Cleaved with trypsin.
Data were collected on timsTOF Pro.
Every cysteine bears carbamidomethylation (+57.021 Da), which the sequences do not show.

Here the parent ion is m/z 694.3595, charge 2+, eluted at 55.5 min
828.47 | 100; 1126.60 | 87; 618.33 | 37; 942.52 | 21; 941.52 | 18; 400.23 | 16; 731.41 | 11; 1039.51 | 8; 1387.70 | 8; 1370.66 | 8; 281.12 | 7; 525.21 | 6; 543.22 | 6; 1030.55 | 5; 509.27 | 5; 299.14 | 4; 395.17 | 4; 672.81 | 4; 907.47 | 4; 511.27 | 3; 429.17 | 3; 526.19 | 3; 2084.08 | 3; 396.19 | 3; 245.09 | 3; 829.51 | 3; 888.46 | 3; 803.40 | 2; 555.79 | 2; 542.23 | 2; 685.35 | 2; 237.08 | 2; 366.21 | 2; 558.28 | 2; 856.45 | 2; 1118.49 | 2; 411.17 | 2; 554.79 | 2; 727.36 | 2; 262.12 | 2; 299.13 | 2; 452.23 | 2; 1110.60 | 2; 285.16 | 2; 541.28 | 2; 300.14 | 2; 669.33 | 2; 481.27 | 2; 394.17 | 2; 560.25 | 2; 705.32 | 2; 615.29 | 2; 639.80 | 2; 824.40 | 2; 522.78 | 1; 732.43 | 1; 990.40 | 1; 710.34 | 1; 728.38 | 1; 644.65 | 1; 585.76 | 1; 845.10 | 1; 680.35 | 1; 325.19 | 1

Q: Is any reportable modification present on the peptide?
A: Modifications to report: none.

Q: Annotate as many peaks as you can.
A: 400.23: y3+ +PQR; 618.33: y5+ +FA; 731.41: y6+ +L; 366.21: y6++; 828.47: y7+ +P; 942.52: y8+ +N; 1126.60: y10+ +PS; 262.12: b2+ +FN; 560.25: b5+ +PSN; 554.79: y10-H2O++; 245.09: b2-NH3+; 429.17: b4-NH3+; 542.23: b5-H2O+; 543.22: b5-NH3+; 685.35: precursor-H2O++; 1387.70: precursor+; 325.19: int. NPL; 396.19: int. PSNP; 509.27: int. PSNPL

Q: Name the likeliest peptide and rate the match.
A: FNPSNPLFAPQR 0.99

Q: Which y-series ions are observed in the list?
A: y3, y5, y6, y7, y8 and y10.

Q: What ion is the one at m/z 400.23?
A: That's y3+ at m/z 400.23, in other words the last 3 residues (PQR), charge 1+.